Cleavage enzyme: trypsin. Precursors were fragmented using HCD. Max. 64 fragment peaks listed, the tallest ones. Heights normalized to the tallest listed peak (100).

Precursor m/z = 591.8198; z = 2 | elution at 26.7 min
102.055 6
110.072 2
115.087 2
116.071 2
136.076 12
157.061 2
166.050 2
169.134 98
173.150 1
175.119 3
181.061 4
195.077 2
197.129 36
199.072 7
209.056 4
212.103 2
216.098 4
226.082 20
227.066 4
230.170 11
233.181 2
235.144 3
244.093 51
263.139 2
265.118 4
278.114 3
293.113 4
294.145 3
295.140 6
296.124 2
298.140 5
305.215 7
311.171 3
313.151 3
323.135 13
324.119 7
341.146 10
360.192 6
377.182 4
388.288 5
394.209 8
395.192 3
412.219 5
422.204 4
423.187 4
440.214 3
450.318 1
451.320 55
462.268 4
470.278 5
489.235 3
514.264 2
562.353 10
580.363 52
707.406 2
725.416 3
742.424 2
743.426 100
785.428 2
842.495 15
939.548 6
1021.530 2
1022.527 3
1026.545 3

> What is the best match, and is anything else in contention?
ENPVYEK[TMTpro]
Confidence: 99%
Runners-up: nothing close

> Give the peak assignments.
102.055 [a1], 136.076 [immonium Y], 169.134 [int(PV-CO)], 197.129 [int(PV)], 212.103 [int(NP)], 216.098 [a2], 226.082 [b2-H2O], 227.066 [b2-NH3], 235.144 [int(VY-CO)], 244.093 [b2], 263.139 [int(VY)], 265.118 [int(YE-CO)], 293.113 [int(YE)], 305.215 [tag ion], 311.171 [int(NPV)], 313.151 [a3], 323.135 [b3-H2O], 324.119 [b3-NH3], 341.146 [b3], 360.192 [int(PVY)], 412.219 [a4], 422.204 [b4-H2O], 423.187 [b4-NH3], 440.214 [b4], 451.320 [y1], 470.278 [y5(2+)], 489.235 [int(PVYE)], 562.353 [y2-H2O], 580.363 [y2], 725.416 [y3-H2O], 743.426 [y3], 842.495 [y4], 939.548 [y5]

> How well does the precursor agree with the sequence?
The m/z should be 591.8199 in theory, so the error is -0.2 ppm.

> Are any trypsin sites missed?
Count: 0.

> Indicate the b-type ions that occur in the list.
b2, b3 and b4.